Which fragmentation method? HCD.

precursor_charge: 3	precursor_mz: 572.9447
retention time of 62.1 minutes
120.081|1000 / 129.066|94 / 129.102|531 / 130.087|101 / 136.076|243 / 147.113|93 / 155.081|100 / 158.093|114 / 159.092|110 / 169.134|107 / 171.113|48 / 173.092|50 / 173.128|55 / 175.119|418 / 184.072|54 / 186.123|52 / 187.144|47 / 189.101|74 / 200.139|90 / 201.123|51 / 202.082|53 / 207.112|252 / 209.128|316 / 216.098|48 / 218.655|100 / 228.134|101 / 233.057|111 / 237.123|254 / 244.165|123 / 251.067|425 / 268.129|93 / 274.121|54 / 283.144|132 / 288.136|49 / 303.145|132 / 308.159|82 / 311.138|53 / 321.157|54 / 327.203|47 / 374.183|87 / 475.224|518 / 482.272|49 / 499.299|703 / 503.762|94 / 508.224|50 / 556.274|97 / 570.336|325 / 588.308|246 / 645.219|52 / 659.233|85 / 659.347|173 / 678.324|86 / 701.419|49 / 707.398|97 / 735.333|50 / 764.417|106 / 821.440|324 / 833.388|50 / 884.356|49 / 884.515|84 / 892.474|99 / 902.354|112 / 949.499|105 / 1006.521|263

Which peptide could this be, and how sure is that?
GGSFAGSFGGAGGHAPGVAR (confident, 99%)

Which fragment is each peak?
120.081	imm(F)
158.093	y1-NH3
175.119	y1
184.072	b3-H2O
202.082	b3
216.098	int AGS
228.134	int GVA
482.272	y5-NH3
499.299	y5
503.762	y12²⁺
570.336	y6
707.398	y7
764.417	y8
821.440	y9
892.474	y10
949.499	y11
1006.521	y12

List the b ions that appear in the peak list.
b3.

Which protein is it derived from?
Heterogeneous nuclear ribonucleoprotein M (HNRNPM, P52272), residues 631 to 650.

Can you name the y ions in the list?
y1, y5, y6, y7, y8, y9, y10, y11 and y12.